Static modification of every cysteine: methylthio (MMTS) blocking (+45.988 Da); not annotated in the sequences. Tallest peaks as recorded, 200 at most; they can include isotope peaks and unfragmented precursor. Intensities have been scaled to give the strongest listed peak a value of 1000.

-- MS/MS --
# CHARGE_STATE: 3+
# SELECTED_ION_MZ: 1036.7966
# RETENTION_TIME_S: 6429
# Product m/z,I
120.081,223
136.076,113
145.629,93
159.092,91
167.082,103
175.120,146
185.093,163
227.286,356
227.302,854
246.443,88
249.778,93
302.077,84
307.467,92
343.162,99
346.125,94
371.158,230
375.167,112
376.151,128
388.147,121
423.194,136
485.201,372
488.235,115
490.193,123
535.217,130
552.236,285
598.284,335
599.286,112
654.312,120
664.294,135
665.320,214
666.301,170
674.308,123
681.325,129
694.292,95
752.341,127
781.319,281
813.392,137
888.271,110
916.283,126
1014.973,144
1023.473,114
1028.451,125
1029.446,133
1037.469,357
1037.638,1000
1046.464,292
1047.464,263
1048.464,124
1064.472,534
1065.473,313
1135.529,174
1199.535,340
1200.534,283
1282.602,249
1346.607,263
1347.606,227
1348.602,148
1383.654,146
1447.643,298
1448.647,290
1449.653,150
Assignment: NPYDGFSPSVPSGENLTFGTDNFIEM(+15.99)EK
ID confidence: fairly confident, 90%
Modifications: oxidation on M26 | Chemical formula: C137H198N32O49S | Error: -0.8 ppm | Backbone bonds with an ion: 11 of 27 | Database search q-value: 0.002 | Neutral mass: 3107.368 Da
Peaks accounted for:
120.081: imm F
136.076: imm Y
371.158: PSGE internal
375.167: b3+
376.151: PYD internal
388.147: SGEN internal
423.194: y3+
485.201: PSGEN internal
488.235: y4-CH4SO+
490.193: b4+
535.217: y4-NH3+
552.236: y4+
598.284: PSGENL internal
599.286: PSGENL internal M+1
665.320: y5+
694.292: b6+
781.319: b7+
1046.464: b10-H2O+
1047.464: b10-H2O+ M+1
1048.464: b10-H2O+ M+2
1064.472: b10+
1065.473: b10+ M+1
1135.529: y10-CH4SO+
1199.535: y10+
1200.534: y10+ M+1
1282.602: y11-CH4SO+
1346.607: y11+
1347.606: y11+ M+1
1348.602: y11+ M+2
1383.654: y12-CH4SO+
1447.643: y12+
1448.647: y12+ M+1
1449.653: y12+ M+2

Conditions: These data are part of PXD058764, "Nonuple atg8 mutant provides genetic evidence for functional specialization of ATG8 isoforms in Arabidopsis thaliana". Sample from Arabidopsis thaliana. Seedlings in ½ MS or nitrogen-free ½ MS overnight, 50 µM biotin 1 h; streptavidin pull-down, on-bead trypsin digestion; nanoLC C18 120 min gradient, Orbitrap Exploris 480 DDA with FAIMS (CV −45/−60/−75 V). Conditions of this sample: strain: Col-0; material: seedlings, 7-day-old; extract: streptavidin pull-down of biotinylated proteins, on-bead trypsin digest. The digest was prepared with trypsin. Fragmentation: HCD; instrument: Orbitrap Exploris 480.